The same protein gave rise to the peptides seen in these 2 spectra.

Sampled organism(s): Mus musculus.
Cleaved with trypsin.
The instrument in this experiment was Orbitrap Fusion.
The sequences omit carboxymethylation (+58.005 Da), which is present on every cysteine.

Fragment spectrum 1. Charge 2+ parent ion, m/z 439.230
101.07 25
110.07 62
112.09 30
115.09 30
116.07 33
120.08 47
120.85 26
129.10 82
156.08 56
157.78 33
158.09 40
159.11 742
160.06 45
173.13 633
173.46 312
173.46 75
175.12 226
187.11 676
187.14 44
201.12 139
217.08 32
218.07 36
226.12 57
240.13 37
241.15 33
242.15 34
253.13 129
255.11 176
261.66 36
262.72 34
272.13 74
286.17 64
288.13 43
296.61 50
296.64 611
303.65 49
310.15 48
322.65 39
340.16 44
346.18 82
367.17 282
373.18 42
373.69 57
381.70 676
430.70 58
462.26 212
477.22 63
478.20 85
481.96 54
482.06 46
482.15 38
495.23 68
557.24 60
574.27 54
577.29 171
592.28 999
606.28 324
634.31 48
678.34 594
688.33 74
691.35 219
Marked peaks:
mz,ion
592.28,y6
159.11,a2
187.11,b2
296.64,y6++
367.17,y4
691.35,y7
253.13,y2
478.20,y5-NH3
346.18,y7++
495.23,y5
286.17,b3
110.07,imm H
226.12,int PQ
156.08,y1
310.15,y3
288.13,y6-NH3++
101.07,imm Q
Putative IDs:
  SVVPQGGPH | secure, 99%

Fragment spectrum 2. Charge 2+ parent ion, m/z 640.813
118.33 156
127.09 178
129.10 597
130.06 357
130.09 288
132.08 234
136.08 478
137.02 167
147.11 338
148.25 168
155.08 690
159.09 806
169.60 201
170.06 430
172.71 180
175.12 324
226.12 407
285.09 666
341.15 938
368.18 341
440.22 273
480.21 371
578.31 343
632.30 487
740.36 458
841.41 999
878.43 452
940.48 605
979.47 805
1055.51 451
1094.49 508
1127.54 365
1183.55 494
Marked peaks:
mz,ion
841.41,y7
341.15,b4
155.08,b2
940.48,y8
129.10,y1-H2O
1183.55,y11
632.30,prec-NH3++
740.36,y6
1055.51,y9
226.12,b3
480.21,y4
147.11,y1
130.09,y1-NH3
440.22,b5
127.09,a2
Putative IDs:
  PGADVTFICTAK | secure, 99%

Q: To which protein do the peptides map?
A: Basement membrane-specific heparan sulfate proteoglycan core protein (Hspg2, Q05793).